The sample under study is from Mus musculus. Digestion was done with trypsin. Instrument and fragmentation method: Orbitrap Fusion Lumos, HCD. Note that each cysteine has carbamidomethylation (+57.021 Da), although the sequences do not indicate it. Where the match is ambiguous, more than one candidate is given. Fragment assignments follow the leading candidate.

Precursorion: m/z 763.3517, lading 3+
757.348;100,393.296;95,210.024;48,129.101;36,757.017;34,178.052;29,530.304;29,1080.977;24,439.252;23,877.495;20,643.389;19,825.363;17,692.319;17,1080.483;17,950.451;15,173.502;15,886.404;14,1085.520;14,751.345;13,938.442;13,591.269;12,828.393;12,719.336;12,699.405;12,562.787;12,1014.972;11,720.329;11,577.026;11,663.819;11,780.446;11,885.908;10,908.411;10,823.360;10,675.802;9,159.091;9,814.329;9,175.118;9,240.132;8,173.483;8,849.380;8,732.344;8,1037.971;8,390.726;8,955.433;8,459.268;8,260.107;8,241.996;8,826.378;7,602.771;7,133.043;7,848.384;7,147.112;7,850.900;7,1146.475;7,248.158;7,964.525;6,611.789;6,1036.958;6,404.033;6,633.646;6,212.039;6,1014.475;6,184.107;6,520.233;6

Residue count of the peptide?
19 residues long.

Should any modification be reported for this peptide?
None.

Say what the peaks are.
[(147.11, "y1"), (248.16, "y2"), (825.36, "y7"), (938.44, "y8"), (1085.52, "y9"), (611.79, "y10(2+)"), (1036.96, "y17(2+)"), (1080.48, "y18(2+)"), (675.80, "b11(2+)"), (732.34, "b12(2+)"), (826.38, "b14(2+)"), (955.43, "b16(2+)"), (129.10, "y1-H2O"), (720.33, "y6-H2O"), (757.35, "p-H2O(3+)"), (1080.98, "y18(2+)+i")]

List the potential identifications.
KSEEDGKEYHFISTEEMTK
Reliability: firm
Looks chimeric with: QMEKDETVSDCSPHIANIGR (3+, m/z 763.02): y1 175.12, b2 260.11, y4 459.27, y5 530.30, y6 643.39, y7 780.45, y8 877.50, y9 964.53